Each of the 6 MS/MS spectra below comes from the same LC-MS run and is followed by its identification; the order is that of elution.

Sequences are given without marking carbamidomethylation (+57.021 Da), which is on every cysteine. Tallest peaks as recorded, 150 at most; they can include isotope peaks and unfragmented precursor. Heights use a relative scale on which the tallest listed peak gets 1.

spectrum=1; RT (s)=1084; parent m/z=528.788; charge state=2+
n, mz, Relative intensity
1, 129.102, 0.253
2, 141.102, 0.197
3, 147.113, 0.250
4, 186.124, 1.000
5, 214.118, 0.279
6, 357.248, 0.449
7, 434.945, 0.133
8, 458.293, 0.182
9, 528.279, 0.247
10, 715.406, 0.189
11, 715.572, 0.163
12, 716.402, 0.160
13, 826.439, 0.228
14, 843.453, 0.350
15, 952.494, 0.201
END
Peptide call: NVQQETPIK 99%
Calculated monoisotopic mass: 1055.5611 Da; Explained intensity: 78%
Peak annotations: 129.102 = y1-H2O, 147.113 = y1, 186.124 = a2, 214.118 = b2, 357.248 = y3, 458.293 = y4, 715.406 = y6, 716.402 = y6 M+1, 826.439 = y7-NH3, 843.453 = y7

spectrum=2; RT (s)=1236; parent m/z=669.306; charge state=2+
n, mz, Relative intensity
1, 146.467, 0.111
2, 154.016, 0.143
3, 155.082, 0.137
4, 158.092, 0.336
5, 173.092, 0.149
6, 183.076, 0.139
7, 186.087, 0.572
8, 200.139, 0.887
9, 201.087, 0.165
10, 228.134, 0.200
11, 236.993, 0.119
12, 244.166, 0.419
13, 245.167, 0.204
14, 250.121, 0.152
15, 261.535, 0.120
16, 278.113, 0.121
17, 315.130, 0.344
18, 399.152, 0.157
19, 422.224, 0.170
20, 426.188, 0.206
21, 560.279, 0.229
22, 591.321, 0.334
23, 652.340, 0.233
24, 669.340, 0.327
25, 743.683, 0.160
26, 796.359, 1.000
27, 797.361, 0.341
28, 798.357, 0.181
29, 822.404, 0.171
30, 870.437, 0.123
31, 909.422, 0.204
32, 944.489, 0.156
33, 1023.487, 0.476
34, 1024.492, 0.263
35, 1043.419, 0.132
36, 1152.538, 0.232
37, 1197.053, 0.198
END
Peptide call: NAENIGNSESFR 90%
Calculated monoisotopic mass: 1336.6008 Da; Explained intensity: 39%
Peak annotations: 158.092 = a2, 186.087 = b2, 315.130 = b3, 796.359 = y7, 797.361 = y7 M+1, 798.357 = y7 M+2, 1023.487 = y9, 1024.492 = y9 M+1, 1152.538 = y10

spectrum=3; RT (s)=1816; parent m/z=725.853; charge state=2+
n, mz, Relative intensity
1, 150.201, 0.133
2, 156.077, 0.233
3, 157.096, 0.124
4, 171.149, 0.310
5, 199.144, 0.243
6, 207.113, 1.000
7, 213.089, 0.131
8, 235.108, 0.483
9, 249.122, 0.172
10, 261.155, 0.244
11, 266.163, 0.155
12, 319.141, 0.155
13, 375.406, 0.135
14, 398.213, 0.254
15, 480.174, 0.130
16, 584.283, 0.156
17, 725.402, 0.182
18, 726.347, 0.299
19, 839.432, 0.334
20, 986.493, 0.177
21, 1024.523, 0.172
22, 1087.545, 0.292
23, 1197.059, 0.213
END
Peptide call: SFETFEQALHNK 99%
Calculated monoisotopic mass: 1449.6888 Da; Explained intensity: 52%
Peak annotations: 207.113 = a2, 235.108 = b2, 249.122 = internal TF, 261.155 = y2, 398.213 = y3, 839.432 = y7, 986.493 = y8, 1087.545 = y9

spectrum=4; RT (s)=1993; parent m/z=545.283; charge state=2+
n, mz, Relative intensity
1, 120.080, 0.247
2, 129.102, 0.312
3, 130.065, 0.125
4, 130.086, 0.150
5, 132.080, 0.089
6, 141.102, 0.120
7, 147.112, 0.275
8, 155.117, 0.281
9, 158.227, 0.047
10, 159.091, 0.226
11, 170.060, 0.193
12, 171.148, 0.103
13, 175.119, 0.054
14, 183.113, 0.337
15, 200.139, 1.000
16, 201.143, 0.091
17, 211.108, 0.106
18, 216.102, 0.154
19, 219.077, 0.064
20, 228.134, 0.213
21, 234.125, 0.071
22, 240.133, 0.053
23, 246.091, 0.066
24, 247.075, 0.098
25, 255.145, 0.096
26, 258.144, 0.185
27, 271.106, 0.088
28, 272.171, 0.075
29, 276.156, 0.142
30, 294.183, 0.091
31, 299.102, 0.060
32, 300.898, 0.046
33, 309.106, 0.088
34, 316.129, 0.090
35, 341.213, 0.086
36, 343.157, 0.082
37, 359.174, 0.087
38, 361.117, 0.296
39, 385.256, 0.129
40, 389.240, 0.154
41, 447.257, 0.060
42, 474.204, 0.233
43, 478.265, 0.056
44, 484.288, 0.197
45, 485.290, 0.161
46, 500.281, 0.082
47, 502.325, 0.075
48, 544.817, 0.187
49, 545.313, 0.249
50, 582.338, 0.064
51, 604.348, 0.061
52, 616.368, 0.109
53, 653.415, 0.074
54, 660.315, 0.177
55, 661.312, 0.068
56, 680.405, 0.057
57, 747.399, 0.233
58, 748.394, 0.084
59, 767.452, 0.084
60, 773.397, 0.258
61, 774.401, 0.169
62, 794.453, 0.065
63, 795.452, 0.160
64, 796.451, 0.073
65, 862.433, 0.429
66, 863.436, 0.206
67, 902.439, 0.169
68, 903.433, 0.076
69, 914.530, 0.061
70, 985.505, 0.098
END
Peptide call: NLDMNLLEK 99%
Calculated monoisotopic mass: 1088.5536 Da; Explained intensity: 44%
Peak annotations: 129.102 = y1-H2O, 130.086 = y1-NH3, 147.112 = y1, 200.139 = a2, 201.143 = a2 M+1, 211.108 = b2-NH3, 228.134 = b2, 258.144 = y2-H2O, 276.156 = y2, 341.213 = internal NLL, 343.157 = b3, 359.174 = internal MNL, 361.117 = internal DMN, 389.240 = y3, 474.204 = b4, 502.325 = y4, 616.368 = y5, 747.399 = y6, 748.394 = y6 M+1, 862.433 = y7, 863.436 = y7 M+1
Probable second peptide in the scan: WELCDIPR (2+), giving 175.119 = y1, 272.171 = y2, 316.129 = b2, 385.256 = y3, 500.281 = y4, 660.315 = y5, 773.397 = y6, 902.439 = y7

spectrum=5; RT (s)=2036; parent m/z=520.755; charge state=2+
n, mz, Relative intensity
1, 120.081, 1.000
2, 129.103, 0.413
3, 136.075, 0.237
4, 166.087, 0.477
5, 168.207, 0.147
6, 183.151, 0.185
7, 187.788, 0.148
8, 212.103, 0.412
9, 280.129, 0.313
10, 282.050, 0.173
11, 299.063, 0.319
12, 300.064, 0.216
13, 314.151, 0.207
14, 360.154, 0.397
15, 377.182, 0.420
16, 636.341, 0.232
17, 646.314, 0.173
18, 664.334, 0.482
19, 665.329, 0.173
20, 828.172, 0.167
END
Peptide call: KSDFSVPNF 90%
Calculated monoisotopic mass: 1039.4975 Da; Explained intensity: 65%
Peak annotations: 120.081 = imm(F), 166.087 = y1, 212.103 = internal PN, 280.129 = y2, 360.154 = y3-NH3, 377.182 = y3, 636.341 = a6, 646.314 = b6-H2O, 664.334 = b6, 665.329 = b6 M+1

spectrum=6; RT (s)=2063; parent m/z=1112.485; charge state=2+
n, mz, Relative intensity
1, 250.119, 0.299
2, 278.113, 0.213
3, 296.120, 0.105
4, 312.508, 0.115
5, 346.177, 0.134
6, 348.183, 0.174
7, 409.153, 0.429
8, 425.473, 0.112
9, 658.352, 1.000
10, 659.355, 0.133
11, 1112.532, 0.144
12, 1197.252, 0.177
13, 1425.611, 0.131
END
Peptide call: NYMYNINNMNYMPNVNSK 90%
Calculated monoisotopic mass: 2222.9547 Da; Explained intensity: 75%
Peak annotations: 250.119 = a2, 278.113 = b2, 348.183 = y3, 409.153 = b3, 658.352 = y6, 659.355 = y6 M+1, 1425.611 = y12

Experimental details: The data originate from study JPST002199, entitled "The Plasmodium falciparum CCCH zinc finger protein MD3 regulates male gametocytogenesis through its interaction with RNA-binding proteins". BioID proximity labelling in gametocytes, streptavidin enrichment of biotinylated proteins, then LC-MS/MS proteomics. Experimental condition: organism: Plasmodium falciparum. Protein cleavage by trypsin. Fragmentation | HCD.